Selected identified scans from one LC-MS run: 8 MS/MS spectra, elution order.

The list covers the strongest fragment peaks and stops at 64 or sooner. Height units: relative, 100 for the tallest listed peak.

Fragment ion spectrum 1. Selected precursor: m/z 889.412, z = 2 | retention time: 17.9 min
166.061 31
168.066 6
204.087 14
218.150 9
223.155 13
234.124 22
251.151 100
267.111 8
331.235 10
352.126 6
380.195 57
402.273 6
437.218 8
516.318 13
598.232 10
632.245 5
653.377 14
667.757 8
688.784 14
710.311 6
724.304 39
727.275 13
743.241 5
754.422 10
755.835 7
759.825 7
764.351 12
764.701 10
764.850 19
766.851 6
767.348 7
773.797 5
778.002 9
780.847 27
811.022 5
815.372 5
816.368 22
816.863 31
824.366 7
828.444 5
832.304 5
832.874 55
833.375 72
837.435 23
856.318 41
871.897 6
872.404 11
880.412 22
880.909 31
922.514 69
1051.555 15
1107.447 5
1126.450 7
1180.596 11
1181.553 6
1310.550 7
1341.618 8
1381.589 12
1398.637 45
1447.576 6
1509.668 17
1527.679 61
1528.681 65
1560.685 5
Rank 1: IHEGC[+58.0055]EEPATHNALAK - very likely, 90%
Peak labels:
- y2, 218.150
- a2, 223.155
- b2, 251.151
- int(HE), 267.111
- y3, 331.235
- b3, 380.195
- y4, 402.273
- b4, 437.218
- y5, 516.318
- b5, 598.232
- y6, 653.377
- b12^2, 688.784
- b13^2, 724.304
- b6, 727.275
- y7, 754.422
- y14-NH3^2, 755.835
- y14^2, 764.351
- y14^2 isotope, 764.850
- b14^2, 780.847
- b15^2, 816.368
- b15^2 isotope, 816.863
- y15-NH3^2, 824.366
- y15^2, 832.874
- y15^2 isotope, 833.375
- b7, 856.318
- precursor-H2O^2, 880.412
- precursor-NH3^2, 880.909
- y9, 922.514
- y10, 1051.555
- b10-H2O, 1107.447
- y11, 1180.596
- y12, 1341.618
- y13, 1398.637
- y14-H2O, 1509.668
- y14, 1527.679
- y14 isotope, 1528.681
- b14, 1560.685

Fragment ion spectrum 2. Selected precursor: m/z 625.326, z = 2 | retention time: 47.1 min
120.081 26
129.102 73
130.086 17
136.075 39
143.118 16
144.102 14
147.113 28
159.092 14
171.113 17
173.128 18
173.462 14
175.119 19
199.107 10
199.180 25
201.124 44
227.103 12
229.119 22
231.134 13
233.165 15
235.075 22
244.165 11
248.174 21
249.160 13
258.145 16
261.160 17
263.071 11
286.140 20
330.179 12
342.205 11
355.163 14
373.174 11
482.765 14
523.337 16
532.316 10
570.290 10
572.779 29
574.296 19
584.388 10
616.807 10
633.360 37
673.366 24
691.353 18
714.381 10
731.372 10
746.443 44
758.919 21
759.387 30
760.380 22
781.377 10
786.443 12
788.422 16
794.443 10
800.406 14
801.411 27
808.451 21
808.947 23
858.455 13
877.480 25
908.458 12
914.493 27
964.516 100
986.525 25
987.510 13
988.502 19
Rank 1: DGISMLTADAKK - near certain, 99%
Share of listed intensity explained: 32%
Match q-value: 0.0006
Source protein: Junctional adhesion molecule A (F11r, O88792)
Peak labels:
- y1-H2O, 129.102
- y1-NH3, 130.086
- y1, 147.113
- a3, 258.145
- b3, 286.140
- b4-H2O, 355.163
- b4, 373.174
- y9^2, 482.765
- y5, 532.316
- precursor-NH3^2, 616.807
- y6, 633.360
- y7, 746.443
- y8, 877.480
- y9, 964.516

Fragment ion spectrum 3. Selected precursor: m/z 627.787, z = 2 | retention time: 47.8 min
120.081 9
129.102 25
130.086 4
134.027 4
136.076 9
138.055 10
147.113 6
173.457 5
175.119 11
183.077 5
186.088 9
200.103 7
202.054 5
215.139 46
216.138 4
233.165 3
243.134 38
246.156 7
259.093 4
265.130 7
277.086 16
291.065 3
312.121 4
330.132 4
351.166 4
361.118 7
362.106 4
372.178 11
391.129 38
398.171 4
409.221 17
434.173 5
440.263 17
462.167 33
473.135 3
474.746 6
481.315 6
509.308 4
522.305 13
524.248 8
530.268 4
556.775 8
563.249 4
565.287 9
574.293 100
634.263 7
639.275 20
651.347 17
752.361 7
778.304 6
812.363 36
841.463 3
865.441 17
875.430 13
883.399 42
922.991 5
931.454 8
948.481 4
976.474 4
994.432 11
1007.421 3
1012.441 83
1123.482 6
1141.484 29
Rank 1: IEEAC[+58.0055]EIYAR - very likely, 90%
Source protein: Alpha-soluble NSF attachment protein (Napa, Q9DB05)
Peak labels:
- immonium Y, 136.076
- y1, 175.119
- a2, 215.139
- a2 isotope, 216.138
- b2, 243.134
- y2, 246.156
- int(EE), 259.093
- int(C[+58.0055]E), 291.065
- int(EEA-H2O), 312.121
- int(EEA), 330.132
- int(EAC[+58.0055]), 362.106
- b3, 372.178
- y6-NH3^2, 398.171
- y3, 409.221
- y4, 522.305
- y5, 651.347
- y6, 812.363
- y7, 883.399
- y8-H2O, 994.432
- y8, 1012.441
- y9-H2O, 1123.482
- y9, 1141.484

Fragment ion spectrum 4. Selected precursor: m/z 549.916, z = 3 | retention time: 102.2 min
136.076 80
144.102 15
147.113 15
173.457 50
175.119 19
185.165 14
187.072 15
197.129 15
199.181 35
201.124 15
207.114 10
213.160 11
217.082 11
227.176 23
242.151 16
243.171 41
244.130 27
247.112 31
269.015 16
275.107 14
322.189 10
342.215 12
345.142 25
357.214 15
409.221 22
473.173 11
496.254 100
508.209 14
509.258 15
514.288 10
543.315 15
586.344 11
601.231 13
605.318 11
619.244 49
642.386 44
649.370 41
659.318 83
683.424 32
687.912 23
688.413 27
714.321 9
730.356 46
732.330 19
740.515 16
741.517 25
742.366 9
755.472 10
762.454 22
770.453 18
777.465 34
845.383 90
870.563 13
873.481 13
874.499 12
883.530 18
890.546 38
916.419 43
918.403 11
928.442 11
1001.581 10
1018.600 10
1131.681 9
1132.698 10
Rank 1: C[+58.0055]LSEQIADAYSSFR - very likely, 90%
Source protein: Torsin-1A-interacting protein 1 (Tor1aip1, Q921T2)
Peak labels:
- immonium Y, 136.076
- y1, 175.119
- int(AD), 187.072
- int(LS), 201.124
- int(SE), 217.082
- int(QI), 242.151
- a2, 247.112
- b2, 275.107
- y2, 322.189
- int(SEQ), 345.142
- y3, 409.221
- b4-H2O, 473.173
- y4, 496.254
- b5-H2O, 601.231
- b5, 619.244
- y5, 659.318
- b6-H2O, 714.321
- y6, 730.356
- b6, 732.330
- y7, 845.383
- y8, 916.419
- b8, 918.403

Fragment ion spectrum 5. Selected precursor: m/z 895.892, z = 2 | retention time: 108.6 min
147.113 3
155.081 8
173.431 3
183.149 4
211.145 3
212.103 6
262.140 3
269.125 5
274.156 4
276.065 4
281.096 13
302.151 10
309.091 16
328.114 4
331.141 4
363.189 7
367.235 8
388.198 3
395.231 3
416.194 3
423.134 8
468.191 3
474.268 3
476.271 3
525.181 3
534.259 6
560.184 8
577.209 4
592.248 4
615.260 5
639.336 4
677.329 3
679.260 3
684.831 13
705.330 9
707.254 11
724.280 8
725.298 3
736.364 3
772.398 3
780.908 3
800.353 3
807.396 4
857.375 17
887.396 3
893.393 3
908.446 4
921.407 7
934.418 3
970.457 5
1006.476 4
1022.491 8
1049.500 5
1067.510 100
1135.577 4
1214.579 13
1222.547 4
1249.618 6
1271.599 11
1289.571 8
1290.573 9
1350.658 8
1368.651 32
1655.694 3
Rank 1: FC[+58.0055]NPGFPIGC[+58.0055]YITDK - very likely, 90%
Source protein: Transmembrane 9 superfamily member 2 (Tm9sf2, P58021)
Peak labels:
- y1, 147.113
- int(PG), 155.081
- int(PI-CO), 183.149
- int(PI), 211.145
- int(NP), 212.103
- y2, 262.140
- int(NPG), 269.125
- int(C[+58.0055]N), 276.065
- a2, 281.096
- int(PGF), 302.151
- b2, 309.091
- y3, 363.189
- int(NPGF), 416.194
- b3, 423.134
- y4, 476.271
- y9^2, 534.259
- b5-NH3, 560.184
- b5, 577.209
- int(PIGC[+58.0055]Y), 592.248
- y5, 639.336
- y12^2, 684.831
- int(PIGC[+58.0055]YI), 705.330
- b6-NH3, 707.254
- b6, 724.280
- y6, 800.353
- y7, 857.375
- b8, 934.418
- y8, 970.457
- y9-H2O, 1049.500
- y9, 1067.510
- y10, 1214.579
- y11, 1271.599
- y12, 1368.651
Another precursor seems to contribute: DDPLTNLNTAFDVAER (2+, m/z 895.93): b3 328.114, y4 474.268, y6 736.364, y7 807.396, y8 908.446, y9 1022.491, y10 1135.577, y11 1249.618, y12 1350.658

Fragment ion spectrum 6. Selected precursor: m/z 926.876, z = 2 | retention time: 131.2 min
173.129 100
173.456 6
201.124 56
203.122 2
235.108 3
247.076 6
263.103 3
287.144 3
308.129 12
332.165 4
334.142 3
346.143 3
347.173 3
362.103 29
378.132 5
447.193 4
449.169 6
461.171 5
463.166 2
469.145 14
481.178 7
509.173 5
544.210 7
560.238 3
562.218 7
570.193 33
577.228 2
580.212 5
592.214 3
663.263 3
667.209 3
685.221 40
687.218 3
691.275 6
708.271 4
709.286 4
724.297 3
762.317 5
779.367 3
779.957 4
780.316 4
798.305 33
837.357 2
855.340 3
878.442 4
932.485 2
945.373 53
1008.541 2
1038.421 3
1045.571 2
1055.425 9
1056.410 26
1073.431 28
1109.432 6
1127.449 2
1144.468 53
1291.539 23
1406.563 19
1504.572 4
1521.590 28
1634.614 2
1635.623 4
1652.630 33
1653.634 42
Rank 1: TVMDDFAQFLDTC[+58.0055]C[+58.0055]K - very likely, 90%
Source protein: Albumin (Alb, P07724)
Peak labels:
- a2, 173.129
- b2, 201.124
- int(DF-CO), 235.108
- int(MD), 247.076
- int(DF), 263.103
- y2, 308.129
- b3, 332.165
- int(DFA), 334.142
- int(VMD), 346.143
- int(FAQ), 347.173
- int(MDD), 362.103
- int(DDF), 378.132
- b4, 447.193
- int(DDFA), 449.169
- int(VMDD), 461.171
- y3, 469.145
- int(MDDF), 509.173
- b5-H2O, 544.210
- b5, 562.218
- y4, 570.193
- y5-H2O, 667.209
- y5, 685.221
- b6-H2O, 691.275
- b6, 709.286
- b7-H2O, 762.317
- y6, 798.305
- y7, 945.373
- b9-NH3, 1038.421
- y8-NH3, 1056.410
- y8, 1073.431
- y9-NH3, 1127.449
- y9, 1144.468
- y10, 1291.539
- y11, 1406.563
- y12-NH3, 1504.572
- y12, 1521.590
- y13-H2O, 1634.614
- y13-NH3, 1635.623
- y13, 1652.630
- y13 isotope, 1653.634

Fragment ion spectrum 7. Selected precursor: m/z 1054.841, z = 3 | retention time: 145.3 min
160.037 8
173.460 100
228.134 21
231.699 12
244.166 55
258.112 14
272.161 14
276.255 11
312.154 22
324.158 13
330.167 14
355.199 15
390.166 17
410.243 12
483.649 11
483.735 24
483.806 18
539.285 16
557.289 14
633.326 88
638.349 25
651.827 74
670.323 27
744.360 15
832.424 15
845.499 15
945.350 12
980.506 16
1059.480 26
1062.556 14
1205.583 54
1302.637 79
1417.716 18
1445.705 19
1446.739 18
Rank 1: ESIVQVYIEVLDENDNPPEFAQPYEPK - very likely, 90%
Share of listed intensity explained: 61%
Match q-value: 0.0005
Source protein: Cadherin-5 (Cdh5, P55284)
Peak labels:
- int(VQ), 228.134
- y2, 244.166
- b3-H2O, 312.154
- int(PPE), 324.158
- b3, 330.167
- y3-H2O, 355.199
- int(PYE), 390.166
- b5-H2O, 539.285
- b5, 557.289
- y5, 633.326
- b6-H2O, 638.349
- y11^2, 651.827
- int(PPEFAQ), 670.323
- y6-NH3, 744.360
- y7, 832.424
- y10, 1205.583
- y11, 1302.637

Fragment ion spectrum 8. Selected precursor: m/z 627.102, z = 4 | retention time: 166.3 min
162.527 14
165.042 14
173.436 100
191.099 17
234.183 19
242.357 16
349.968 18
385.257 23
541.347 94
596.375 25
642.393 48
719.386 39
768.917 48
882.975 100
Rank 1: KAC[+58.0055]QGISVVIHTAAVIDVTGVIPR - very likely, 90%
Source protein: 3 beta-hydroxysteroid dehydrogenase/Delta 5-->4-isomerase type 6 (Hsd3b6, O35469)
Peak labels:
- y3, 385.257
- y5, 541.347
- y6, 642.393
- b14^2, 719.386
- b15^2, 768.917
- b17^2, 882.975

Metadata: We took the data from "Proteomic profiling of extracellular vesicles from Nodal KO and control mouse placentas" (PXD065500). The sample was prepared from Mus musculus. Extracellular vesicles were isolated from embryonic day 10.5 placentas of control mice and mice with a uterine-specific Nodal knockout. Proteomes of the vesicles were compared to see whether they reflect impaired placentation and midgestational pregnancy complications. Recorded for this sample: material: placental extracellular vesicles; time: embryonic day 10.5; extract: size exclusion chromatography EVs, gel band. The protein sample was treated with trypsin for digestion. MS/MS acquired on Orbitrap Fusion.